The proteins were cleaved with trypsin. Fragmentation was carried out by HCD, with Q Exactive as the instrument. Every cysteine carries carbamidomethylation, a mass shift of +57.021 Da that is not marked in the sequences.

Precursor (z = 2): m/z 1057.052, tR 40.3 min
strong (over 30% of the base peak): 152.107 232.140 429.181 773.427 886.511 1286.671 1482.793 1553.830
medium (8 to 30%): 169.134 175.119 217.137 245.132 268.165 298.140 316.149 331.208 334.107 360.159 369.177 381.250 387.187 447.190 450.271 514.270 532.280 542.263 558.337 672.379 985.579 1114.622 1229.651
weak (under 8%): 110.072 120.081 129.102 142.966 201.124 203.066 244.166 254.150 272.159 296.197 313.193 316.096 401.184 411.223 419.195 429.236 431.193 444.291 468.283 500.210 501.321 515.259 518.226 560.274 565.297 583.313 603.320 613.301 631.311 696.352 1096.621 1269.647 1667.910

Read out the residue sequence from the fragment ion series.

Since the precursor at m/z 1057.052 has charge 2+, its neutral mass is 2112.089 Da.

y series from the C-terminal end, starting value H2O + H+ (19.018):
y1 175.119: +156.101 = R
y2 232.140: +57.021 = G
y3 331.208: +99.068 = V
y4 444.291: +113.083 = L/I
y? 558.337: +114.046 = possibly N, or G + G
y? 672.379: +114.042 = N
y? 773.427: +101.048 = T
y? 886.511: +113.084 = L/I
y? 985.579: +99.068 = V
y? 1114.622: +129.043 = E
y? 1229.651: +115.029 = D
y? 1286.671: +57.020 = G
y? 1482.793: +196.122 = perhaps P + V (order unknown)
y? 1553.830: +71.037 = A
Last y ion to whole peptide (MH+): 559.27 = an unresolved gap

b ions, from the N-terminus, starting at a proton (1.007):
b2 245.132: +244.125 = perhaps F + P, or L/I + M (order unknown)
b3 360.159: +115.027 = D
b4 447.190: +87.031 = S
b5 560.274: +113.084 = L/I
b6 631.311: +71.037 = A

These steps get as far as {244.125}DSLA{196.122}GDEVLTN{114.046}LVGR, leaving the gaps open. L is written for L/I.

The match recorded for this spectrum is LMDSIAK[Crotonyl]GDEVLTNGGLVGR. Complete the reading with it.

LM weighs 244.125, for the gap of 244.125.
K[Crotonyl] weighs 196.121, for the gap of 196.122.
GG weighs 114.043, for the gap of 114.046.
Total: 2112.089 Da calculated, 2112.089 Da from the precursor.

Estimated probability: 0.99
Marked peaks: 175.119 -> y1 | 232.140 -> y2 | 331.208 -> y3 | 444.291 -> y4 | 558.337 -> y6 | 672.379 -> y7 | 773.427 -> y8 | 886.511 -> y9 | 985.579 -> y10 | 1114.622 -> y11 | 1229.651 -> y12 | 1286.671 -> y13 | 1482.793 -> y14 | 1553.830 -> y15 | 245.132 -> b2 | 360.159 -> b3 | 447.190 -> b4 | 560.274 -> b5 | 631.311 -> b6 | 1096.621 -> y11-H2O | 1269.647 -> y13-NH3 | 429.181 -> b4-H2O | 542.263 -> b5-H2O | 613.301 -> b6-H2O | 217.137 -> a2 | 419.195 -> a4 | 532.280 -> a5 | 603.320 -> a6 | 201.124 -> internal SI | 203.066 -> internal DS | 254.150 -> internal K[Crotonyl]G | 268.165 -> internal AK[Crotonyl] | 272.159 -> internal SIA | 298.140 -> internal DSI-H2O | 316.096 -> internal MDS-H2O | 316.149 -> internal DSI | 334.107 -> internal MDS | 369.177 -> internal K[Crotonyl]GD | 381.250 -> internal IAK[Crotonyl] | 387.187 -> internal DSIA | 468.283 -> internal SIAK[Crotonyl]